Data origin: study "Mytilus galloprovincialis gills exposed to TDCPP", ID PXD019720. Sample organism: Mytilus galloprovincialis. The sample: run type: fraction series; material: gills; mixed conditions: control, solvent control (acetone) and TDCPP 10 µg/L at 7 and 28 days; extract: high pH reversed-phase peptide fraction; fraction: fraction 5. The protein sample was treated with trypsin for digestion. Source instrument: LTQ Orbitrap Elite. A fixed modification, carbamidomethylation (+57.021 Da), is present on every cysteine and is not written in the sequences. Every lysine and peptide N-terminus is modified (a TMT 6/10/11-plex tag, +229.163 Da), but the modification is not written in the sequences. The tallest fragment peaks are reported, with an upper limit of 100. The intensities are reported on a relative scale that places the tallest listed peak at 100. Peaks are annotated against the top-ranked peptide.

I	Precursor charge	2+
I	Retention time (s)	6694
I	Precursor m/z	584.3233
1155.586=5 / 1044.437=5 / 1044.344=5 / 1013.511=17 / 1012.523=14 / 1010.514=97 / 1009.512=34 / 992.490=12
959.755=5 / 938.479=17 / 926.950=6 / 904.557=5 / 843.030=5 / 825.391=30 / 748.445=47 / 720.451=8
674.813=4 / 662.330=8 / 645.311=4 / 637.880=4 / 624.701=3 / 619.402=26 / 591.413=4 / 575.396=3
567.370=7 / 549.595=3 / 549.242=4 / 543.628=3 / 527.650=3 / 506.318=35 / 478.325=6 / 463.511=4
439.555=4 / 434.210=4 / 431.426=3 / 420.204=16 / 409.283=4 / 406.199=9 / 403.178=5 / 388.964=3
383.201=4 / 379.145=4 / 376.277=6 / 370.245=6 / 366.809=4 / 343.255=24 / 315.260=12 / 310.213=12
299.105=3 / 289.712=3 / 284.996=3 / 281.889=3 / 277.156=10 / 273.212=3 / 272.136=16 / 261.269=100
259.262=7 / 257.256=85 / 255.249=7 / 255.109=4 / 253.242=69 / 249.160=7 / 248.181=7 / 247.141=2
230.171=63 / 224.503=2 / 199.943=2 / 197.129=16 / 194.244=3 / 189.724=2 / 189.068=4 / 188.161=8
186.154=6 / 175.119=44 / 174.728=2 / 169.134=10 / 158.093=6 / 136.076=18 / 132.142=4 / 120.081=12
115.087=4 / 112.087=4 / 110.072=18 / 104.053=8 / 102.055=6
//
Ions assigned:
175.119 → y(1) +R
420.204 → y(3) +MN
549.242 → y(4) +E
662.330 → y(5) +I
825.391 → y(6) +Y
343.255 → b(1) +L
506.318 → b(2) +Y
619.402 → b(3) +I
748.445 → b(4) +E
158.093 → y(1)-NH3
272.136 → y(2)-NH3
403.178 → y(3)-NH3
315.260 → a(1)
478.325 → a(2)
720.451 → a(4)
406.199 → int YIE
102.055 → E immonium
104.053 → M immonium
112.087 → R-NH3 immonium
136.076 → Y immonium
230.171 → intact tag
Ranking:
1. LYIEMNR (prob. 90%)
Chemical formula: C49[13C]4H87N12[15N]O14S | Calculated monoisotopic mass: 1166.6321 Da | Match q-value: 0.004 | Source protein: UBX domain-containing protein 1 (MGAL_10B079089, A0A8B6HQZ9) | Residues: 291-297 | Order taken from the database: M5-N6